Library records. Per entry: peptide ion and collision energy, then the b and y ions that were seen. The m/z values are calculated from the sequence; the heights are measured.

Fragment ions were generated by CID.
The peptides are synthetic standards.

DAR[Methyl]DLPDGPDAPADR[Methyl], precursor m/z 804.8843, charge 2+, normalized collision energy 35
357.19 [0.04] <b3>
375.20 [0.03] <y3>
399.19 [0.01] <b7^2>
472.25 [0.23] <y4>
543.29 [0.94] <y5>
569.28 [0.02] <y11^2>
585.30 [0.06] <b5>
626.79 [0.02] <y12^2>
658.32 [0.06] <y6>
682.35 [0.21] <b6>
711.85 [0.02] <y13^2>
747.37 [1.00] <y14^2>
755.37 [0.03] <y7>
797.38 [0.94] <b7>
812.39 [0.53] <y8>
854.40 [0.03] <b8>
927.42 [0.02] <y9>
951.45 [0.09] <b9>
1024.47 [0.13] <y10>
1066.48 [0.69] <b10>
1137.52 [0.27] <b11>
1234.57 [0.02] <b12>
1252.58 [0.03] <y12>
1305.61 [0.05] <b13>
1420.63 [0.18] <b14>

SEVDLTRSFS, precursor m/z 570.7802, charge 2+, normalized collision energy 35
217.08 [0.34] <b2>
253.12 [0.26] <y2>
299.15 [0.05] <y5^2>
316.15 [0.16] <b3>
340.15 [0.08] <y3>
355.70 [0.05] <y6^2>
413.21 [0.04] <y7^2>
431.18 [0.14] <b4>
444.72 [0.12] <b8^2>
462.74 [0.21] <y8^2>
496.25 [0.34] <y4>
518.26 [1.00] <b9^2>
527.26 [0.08] <y9^2>
544.26 [0.31] <b5>
597.30 [0.52] <y5>
645.31 [0.12] <b6>
710.38 [0.16] <y6>
801.41 [0.32] <b7>
825.41 [0.43] <y7>
888.44 [0.61] <b8>
924.48 [0.40] <y8>
1035.51 [0.10] <b9>

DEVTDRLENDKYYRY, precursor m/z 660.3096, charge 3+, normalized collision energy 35
245.08 [0.15] <b2>
338.18 [0.03] <y2>
344.15 [0.04] <b3>
396.71 [0.13] <y5^2>
445.19 [0.03] <b4>
454.22 [0.02] <y6^2>
479.73 [0.02] <b8^2>
501.25 [0.21] <y3>
511.24 [0.10] <y7^2>
560.22 [0.02] <b5>
594.26 [0.02] <b10^2>
632.30 [0.03] <y9^2>
664.31 [0.24] <y4>
710.35 [0.39] <y10^2>
716.32 [0.03] <b6>
739.84 [0.04] <b12^2>
767.87 [0.15] <y11^2>
792.40 [0.13] <y5>
818.39 [1.00] <y12^2>
821.37 [0.01] <b13^2>
829.41 [0.04] <b7>
867.93 [0.77] <y13^2>
899.42 [0.01] <b14^2>
907.43 [0.03] <y6>
958.45 [0.13] <b8>
1021.47 [0.04] <y7>
1072.49 [0.05] <b9>
1187.52 [0.09] <b10>

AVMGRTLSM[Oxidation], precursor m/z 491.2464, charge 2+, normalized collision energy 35
166.05 [0.10] <y1>
171.11 [0.11] <b2>
253.09 [0.27] <y2>
302.15 [0.04] <b3>
366.17 [0.03] <y3>
406.19 [1.00] <y7^2>
408.72 [0.03] <b8^2>
455.73 [0.05] <y8^2>
467.22 [0.04] <y4>
515.28 [0.04] <b5>
616.32 [0.03] <b6>
623.32 [0.02] <y5>
680.34 [0.26] <y6>
729.41 [0.42] <b7>
811.38 [0.52] <y7>
816.44 [0.17] <b8>

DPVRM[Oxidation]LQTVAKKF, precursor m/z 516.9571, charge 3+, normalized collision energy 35
166.09 [0.08] <y1>
213.09 [0.01] <b2>
294.18 [0.04] <y2>
296.69 [0.02] <y5^2>
347.22 [0.02] <y6^2>
364.69 [0.03] <b6^2>
422.28 [0.03] <y3>
428.72 [0.10] <b7^2>
467.79 [0.06] <y8^2>
468.26 [0.02] <b4>
479.24 [1.00] <b8^2>
493.31 [0.12] <y4>
528.78 [0.02] <b9^2>
564.30 [0.02] <b10^2>
592.38 [0.05] <y5>
615.29 [0.02] <b5>
619.36 [0.03] <y10^2>
628.34 [0.03] <b11^2>
668.89 [0.03] <y11^2>
692.39 [0.22] <b12^2>
693.43 [0.16] <y6>
728.38 [0.03] <b6>
821.49 [0.02] <y7>
856.43 [0.01] <b7>

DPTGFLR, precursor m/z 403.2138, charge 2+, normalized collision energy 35
175.12 [0.27] <y1>
213.09 [0.41] <b2>
288.20 [1.00] <y2>
297.17 [0.32] <y5^2>
314.13 [0.30] <b3>
345.70 [0.32] <y6^2>
371.16 [0.08] <b4>
435.27 [0.25] <y3>
492.29 [0.79] <y4>
518.22 [0.06] <b5>
593.34 [0.54] <y5>
631.31 [0.06] <b6>

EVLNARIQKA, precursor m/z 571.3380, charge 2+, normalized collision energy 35
218.15 [0.23] <y2>
229.12 [0.21] <b2>
342.20 [0.05] <b3>
346.21 [0.04] <y3>
398.74 [0.05] <b7^2>
400.74 [0.12] <y7^2>
456.25 [0.05] <b4>
457.28 [1.00] <y8^2>
459.29 [0.09] <y4>
462.77 [0.05] <b8^2>
506.82 [0.38] <y9^2>
526.81 [0.53] <b9^2>
527.28 [0.27] <b5>
615.39 [0.22] <y5>
683.38 [0.17] <b6>
686.43 [0.23] <y6>
796.47 [0.22] <b7>
800.47 [0.50] <y7>
913.56 [0.38] <y8>
924.53 [0.71] <b8>

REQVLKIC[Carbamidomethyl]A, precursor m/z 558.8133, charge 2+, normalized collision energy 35
246.14 [0.03] <y4^2>
250.09 [0.60] <y2>
257.14 [0.07] <b4^2>
286.15 [0.02] <b2>
363.17 [0.23] <y3>
414.21 [0.05] <b3>
434.27 [0.28] <b7^2>
491.26 [0.30] <y4>
513.28 [0.37] <b4>
514.29 [0.66] <b8^2>
604.35 [0.08] <y5>
626.36 [0.73] <b5>
703.42 [0.03] <y6>
754.46 [0.97] <b6>
831.48 [0.01] <y7>
867.54 [1.00] <b7>
960.52 [0.02] <y8>